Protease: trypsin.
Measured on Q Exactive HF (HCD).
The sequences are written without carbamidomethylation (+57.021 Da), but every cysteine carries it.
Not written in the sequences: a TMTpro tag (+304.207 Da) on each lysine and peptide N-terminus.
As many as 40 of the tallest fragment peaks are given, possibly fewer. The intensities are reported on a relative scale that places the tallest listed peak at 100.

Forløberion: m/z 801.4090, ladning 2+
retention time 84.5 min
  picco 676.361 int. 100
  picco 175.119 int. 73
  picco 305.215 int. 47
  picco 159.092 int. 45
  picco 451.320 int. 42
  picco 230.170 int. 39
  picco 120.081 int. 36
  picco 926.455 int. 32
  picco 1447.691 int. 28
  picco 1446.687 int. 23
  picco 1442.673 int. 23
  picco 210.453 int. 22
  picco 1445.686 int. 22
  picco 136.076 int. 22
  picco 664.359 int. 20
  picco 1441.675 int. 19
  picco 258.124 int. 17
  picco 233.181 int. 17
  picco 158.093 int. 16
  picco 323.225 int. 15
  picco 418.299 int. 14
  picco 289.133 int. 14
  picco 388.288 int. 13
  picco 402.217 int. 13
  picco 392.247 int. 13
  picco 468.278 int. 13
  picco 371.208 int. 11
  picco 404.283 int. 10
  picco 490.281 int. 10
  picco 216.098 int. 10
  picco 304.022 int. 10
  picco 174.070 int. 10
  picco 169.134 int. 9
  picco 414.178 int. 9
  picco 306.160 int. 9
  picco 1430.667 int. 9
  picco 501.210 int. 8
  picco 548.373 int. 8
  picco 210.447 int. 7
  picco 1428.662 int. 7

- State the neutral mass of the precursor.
  The neutral mass is 1600.803 Da, from (m/z − 1.00728) × 2.

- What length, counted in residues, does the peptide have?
  Residues: 11.

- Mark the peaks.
  y1 +R at 175.119; y2 +M at 306.160; y4 +AL at 490.281; y5 +W at 676.361; b1 +S at 392.247; b4 +GSQ at 664.359; b6 +FD at 926.455; y1-NH3 at 158.093; y2-NH3 at 289.133; y3-NH3 at 402.217; internal SQ at 216.098; internal WA at 258.124; internal WAL at 371.208; Imm-F at 120.081; Imm-W at 159.092; intact tag at 305.215

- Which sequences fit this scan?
  #1 SGSQFDWALMR - 99%

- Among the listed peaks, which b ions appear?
  b1, b4 and b6.